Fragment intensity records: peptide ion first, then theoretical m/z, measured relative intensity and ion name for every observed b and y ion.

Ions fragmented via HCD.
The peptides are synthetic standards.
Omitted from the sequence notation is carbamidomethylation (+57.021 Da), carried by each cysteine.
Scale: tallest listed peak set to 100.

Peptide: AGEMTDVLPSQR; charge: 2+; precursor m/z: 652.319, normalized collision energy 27
mz 129.066 | intensity 7 | ann b(2) / mz 175.119 | intensity 3 | ann y(1) / mz 258.108 | intensity 29 | ann b(3) / mz 303.178 | intensity 1 | ann y(2) / mz 350.211 | intensity 1 | ann y(6)++ /
mz 389.149 | intensity 6 | ann b(4) / mz 390.210 | intensity 4 | ann y(3) / mz 458.248 | intensity 1 | ann y(8)++ / mz 487.262 | intensity 100 | ann y(4) / mz 490.197 | intensity 4 | ann b(5) /
mz 523.769 | intensity 2 | ann y(9)++ / mz 600.346 | intensity 50 | ann y(5) / mz 605.224 | intensity 7 | ann b(6) / mz 616.801 | intensity 1 | ann y(11)++ / mz 699.415 | intensity 25 | ann y(6) /
mz 704.292 | intensity 10 | ann b(7) / mz 814.442 | intensity 39 | ann y(7) / mz 817.376 | intensity 7 | ann b(8) / mz 914.429 | intensity 1 | ann b(9) / mz 915.489 | intensity 48 | ann y(8) /
mz 1046.530 | intensity 13 | ann y(9) / mz 1175.573 | intensity 1 | ann y(10) / mz 1232.594 | intensity 1 | ann y(11)

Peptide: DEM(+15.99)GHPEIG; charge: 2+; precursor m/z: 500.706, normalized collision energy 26
mz 189.123 | intensity 43 | ann y(2) / mz 245.077 | intensity 54 | ann b(2) / mz 342.126 | intensity 9 | ann b(6)++ / mz 378.671 | intensity 7 | ann y(7)++ / mz 392.112 | intensity 16 | ann b(3) /
mz 406.648 | intensity 58 | ann b(7)++ / mz 415.219 | intensity 35 | ann y(4) / mz 443.192 | intensity 8 | ann y(8)++ / mz 463.190 | intensity 37 | ann b(8)++ / mz 552.278 | intensity 3 | ann y(5) /
mz 586.193 | intensity 24 | ann b(5) / mz 609.299 | intensity 34 | ann y(6) / mz 756.334 | intensity 68 | ann y(7) / mz 812.288 | intensity 100 | ann b(7) / mz 925.372 | intensity 5 | ann b(8)

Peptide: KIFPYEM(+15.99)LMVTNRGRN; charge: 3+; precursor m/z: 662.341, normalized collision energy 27
mz 133.061 | intensity 7 | ann y(1) / mz 242.186 | intensity 11 | ann b(2) / mz 325.189 | intensity 1 | ann b(5)++ / mz 389.255 | intensity 17 | ann b(3) / mz 604.305 | intensity 3 | ann y(10)++ /
mz 668.827 | intensity 3 | ann y(11)++ / mz 742.370 | intensity 2 | ann b(12)++ / mz 750.358 | intensity 12 | ann y(12)++ / mz 798.885 | intensity 93 | ann y(13)++ / mz 872.419 | intensity 100 | ann y(14)++ /
mz 928.961 | intensity 40 | ann y(15)++

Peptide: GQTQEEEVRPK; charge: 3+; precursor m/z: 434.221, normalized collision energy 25
mz 147.113 | intensity 1 | ann y(1) / mz 186.087 | intensity 26 | ann b(2) / mz 244.166 | intensity 4 | ann y(2) / mz 250.171 | intensity 6 | ann y(4)++ / mz 287.135 | intensity 2 | ann b(3) /
mz 314.692 | intensity 2 | ann y(5)++ / mz 379.214 | intensity 2 | ann y(6)++ / mz 400.267 | intensity 5 | ann y(3) / mz 443.735 | intensity 8 | ann y(7)++ / mz 499.335 | intensity 7 | ann y(4) /
mz 507.764 | intensity 14 | ann y(8)++ / mz 558.288 | intensity 100 | ann y(9)++ / mz 577.775 | intensity 1 | ann b(10)++ / mz 628.378 | intensity 7 | ann y(5) / mz 757.420 | intensity 6 | ann y(6) /
mz 886.463 | intensity 13 | ann y(7)

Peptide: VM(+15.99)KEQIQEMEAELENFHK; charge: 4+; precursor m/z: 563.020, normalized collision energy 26
mz 147.113 | intensity 24 | ann y(1) / mz 247.111 | intensity 11 | ann b(2) / mz 273.145 | intensity 7 | ann y(4)++ / mz 284.172 | intensity 8 | ann y(2) / mz 316.657 | intensity 3 | ann b(5)++ /
mz 337.666 | intensity 4 | ann y(5)++ / mz 373.199 | intensity 17 | ann b(6)++ / mz 375.206 | intensity 4 | ann b(3) / mz 394.208 | intensity 32 | ann y(6)++ / mz 416.529 | intensity 3 | ann y(10)+++ /
mz 431.240 | intensity 7 | ann y(3) / mz 437.229 | intensity 15 | ann b(7)++ / mz 458.730 | intensity 12 | ann y(7)++ / mz 494.248 | intensity 22 | ann y(8)++ / mz 501.750 | intensity 26 | ann b(8)++ /
mz 539.924 | intensity 3 | ann y(13)+++ / mz 545.283 | intensity 43 | ann y(4) / mz 558.770 | intensity 100 | ann y(9)++ / mz 567.270 | intensity 14 | ann b(9)++ / mz 624.290 | intensity 43 | ann y(10)++ /
mz 631.791 | intensity 31 | ann b(10)++ / mz 632.307 | intensity 37 | ann b(5) / mz 667.310 | intensity 28 | ann b(11)++ / mz 668.323 | intensity 57 | ann y(16)+++ / mz 674.326 | intensity 65 | ann y(5) /
mz 688.811 | intensity 62 | ann y(11)++ / mz 717.335 | intensity 80 | ann y(17)+++ / mz 731.831 | intensity 30 | ann b(12)++ / mz 752.840 | intensity 42 | ann y(12)++ / mz 787.410 | intensity 55 | ann y(6) /
mz 809.383 | intensity 10 | ann y(13)++ / mz 916.452 | intensity 21 | ann y(7) / mz 987.489 | intensity 20 | ann y(8) / mz 1002.492 | intensity 8 | ann b(8) / mz 1116.532 | intensity 11 | ann y(9)

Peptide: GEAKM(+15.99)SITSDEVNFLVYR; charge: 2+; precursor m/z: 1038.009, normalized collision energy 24
mz 175.119 | intensity 9 | ann y(1) / mz 338.182 | intensity 25 | ann y(2) / mz 386.203 | intensity 22 | ann b(4) / mz 437.251 | intensity 17 | ann y(3) / mz 533.239 | intensity 16 | ann b(5) /
mz 550.335 | intensity 18 | ann y(4) / mz 620.271 | intensity 7 | ann b(6) / mz 697.403 | intensity 6 | ann y(5) / mz 733.355 | intensity 43 | ann b(7) / mz 811.446 | intensity 18 | ann y(6) /
mz 834.403 | intensity 20 | ann b(8) / mz 845.411 | intensity 6 | ann y(14)++ / mz 909.459 | intensity 20 | ann y(15)++ / mz 910.515 | intensity 16 | ann y(7) / mz 944.977 | intensity 100 | ann y(16)++ /
mz 1036.462 | intensity 22 | ann b(10) / mz 1154.584 | intensity 21 | ann y(9) / mz 1165.504 | intensity 5 | ann b(11) / mz 1241.616 | intensity 21 | ann y(10) / mz 1264.573 | intensity 14 | ann b(12) /
mz 1342.664 | intensity 65 | ann y(11) / mz 1455.748 | intensity 8 | ann y(12) / mz 1542.780 | intensity 18 | ann y(13)

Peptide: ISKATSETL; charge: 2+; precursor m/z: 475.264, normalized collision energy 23
mz 132.102 | intensity 67 | ann y(1) / mz 200.631 | intensity 1 | ann b(4)++ / mz 201.123 | intensity 25 | ann b(2) / mz 233.150 | intensity 86 | ann y(2) / mz 329.218 | intensity 4 | ann b(3) /
mz 359.193 | intensity 9 | ann b(7)++ / mz 362.192 | intensity 4 | ann y(3) / mz 400.255 | intensity 6 | ann b(4) / mz 409.716 | intensity 61 | ann b(8)++ / mz 418.722 | intensity 2 | ann y(8)++ /
mz 449.224 | intensity 8 | ann y(4) / mz 501.303 | intensity 21 | ann b(5) / mz 550.272 | intensity 4 | ann y(5) / mz 588.335 | intensity 8 | ann b(6) / mz 621.309 | intensity 5 | ann y(6) /
mz 717.378 | intensity 71 | ann b(7) / mz 749.404 | intensity 44 | ann y(7) / mz 818.425 | intensity 100 | ann b(8) / mz 836.436 | intensity 95 | ann y(8)

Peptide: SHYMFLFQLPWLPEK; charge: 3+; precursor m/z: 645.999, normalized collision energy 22
mz 147.113 | intensity 7 | ann y(1) / mz 373.208 | intensity 28 | ann y(3) / mz 385.216 | intensity 50 | ann y(6)++ / mz 463.715 | intensity 21 | ann b(7)++ / mz 527.744 | intensity 25 | ann b(8)++ /
mz 584.286 | intensity 29 | ann b(9)++ / mz 725.852 | intensity 10 | ann b(11)++ / mz 769.424 | intensity 100 | ann y(6) / mz 779.354 | intensity 31 | ann b(6) / mz 882.508 | intensity 7 | ann y(7) /
mz 926.423 | intensity 9 | ann b(7) / mz 1054.481 | intensity 28 | ann b(8) / mz 1167.566 | intensity 20 | ann b(9)